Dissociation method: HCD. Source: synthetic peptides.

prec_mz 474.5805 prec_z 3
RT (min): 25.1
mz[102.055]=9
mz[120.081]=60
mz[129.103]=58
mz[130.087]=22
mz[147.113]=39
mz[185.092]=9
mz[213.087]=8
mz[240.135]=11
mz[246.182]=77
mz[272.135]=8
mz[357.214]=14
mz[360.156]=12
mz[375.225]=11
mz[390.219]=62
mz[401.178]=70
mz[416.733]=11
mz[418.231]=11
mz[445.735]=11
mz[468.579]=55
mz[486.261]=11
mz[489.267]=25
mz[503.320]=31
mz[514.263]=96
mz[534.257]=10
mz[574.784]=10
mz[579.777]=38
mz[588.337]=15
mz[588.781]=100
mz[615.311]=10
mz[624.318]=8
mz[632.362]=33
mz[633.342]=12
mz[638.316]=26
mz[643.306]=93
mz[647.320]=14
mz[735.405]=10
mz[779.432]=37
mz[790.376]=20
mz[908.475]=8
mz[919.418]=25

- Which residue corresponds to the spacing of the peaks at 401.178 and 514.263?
  The interval measures 113.085 and matches leucine or isoleucine (L/I), residue mass 113.084.

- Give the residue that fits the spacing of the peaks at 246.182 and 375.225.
  The separation is 129.043, consistent with glutamate (E) at residue mass 129.043.

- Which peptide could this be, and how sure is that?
  RDELEFEKEVK (almost certain)

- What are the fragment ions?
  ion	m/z
imm. E	102.055
imm. F	120.081
y1-18	129.103
y1-17	130.087
y1	147.113
y2	246.182
b2	272.135
y3-18	357.214
y3	375.225
y6(2+)	390.219
b3	401.178
y7-18(2+)	445.735
p-18(3+)	468.579
internal EKEV	486.261
y4	503.320
b4	514.263
internal EFEK	534.257
b9-18(2+)	579.777
b9(2+)	588.781
a5	615.311
y10-18(2+)	624.318
y5	632.362
b10(2+)	638.316
b5	643.306
y6	779.432
b6	790.376
y7	908.475
b7	919.418

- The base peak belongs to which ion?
  It is b9(2+) at m/z 588.781: the first 9 residues (RDELEFEKE), charge 2+.

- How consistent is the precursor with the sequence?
  Taking 474.5805 as the calculated m/z, the error equals -0.1 ppm.

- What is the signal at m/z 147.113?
  The peak at m/z 147.113 belongs to y1, i.e. the last residue (K), charge 1+.